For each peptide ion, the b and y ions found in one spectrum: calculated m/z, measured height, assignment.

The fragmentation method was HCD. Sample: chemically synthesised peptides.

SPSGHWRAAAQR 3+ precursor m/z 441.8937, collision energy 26
175.119: 25 y1
185.092: 98 b2
223.130: 2 y4(2+)
272.124: 18 b3
329.146: 3 b4
336.699: 17 y6(2+)
374.215: 9 y3
404.696: 13 b7(2+)
429.738: 104 y7(2+)
440.215: 6 b8(2+)
445.252: 10 y4
466.204: 11 b5
475.733: 2 b9(2+)
498.268: 85 y8(2+)
511.252: 6 b10(2+)
516.289: 19 y5
526.779: 266 y9(2+)
570.294: 999 y10(2+)
575.281: 42 b11(2+)
618.821: 159 y11(2+)

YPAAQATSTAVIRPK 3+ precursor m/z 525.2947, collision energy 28
147.113: 143 y1
244.166: 206 y2
257.179: 65 y4(2+)
261.123: 242 b2
306.713: 299 y5(2+)
332.160: 85 b3
342.232: 241 y6(2+)
392.756: 203 y7(2+)
400.267: 230 y3
403.198: 79 b4
436.272: 145 y8(2+)
486.795: 77 y9(2+)
513.351: 970 y4
522.314: 82 y10(2+)
531.256: 123 b5
586.343: 149 y11(2+)
602.293: 170 b6
612.419: 999 y5
621.862: 342 y12(2+)
657.380: 912 y13(2+)
665.859: 314 b13(2+)
683.456: 688 y6
703.341: 155 b7
705.907: 812 y14(2+)
784.504: 251 y7
790.373: 86 b8
871.536: 251 y8
891.421: 90 b9
962.458: 120 b10
972.584: 60 y9
1043.621: 44 y10
1061.526: 30 b11

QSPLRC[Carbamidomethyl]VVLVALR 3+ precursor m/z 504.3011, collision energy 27
175.119: 115 y1
216.098: 75 b2
286.200: 23 y5(2+)
288.203: 50 y2
421.221: 44 b7(2+)
458.309: 376 y4
470.755: 19 b8(2+)
571.393: 684 y5
599.876: 26 y10(2+)
648.403: 999 y11(2+)
670.461: 225 y6
691.919: 151 y12(2+)
841.435: 26 b7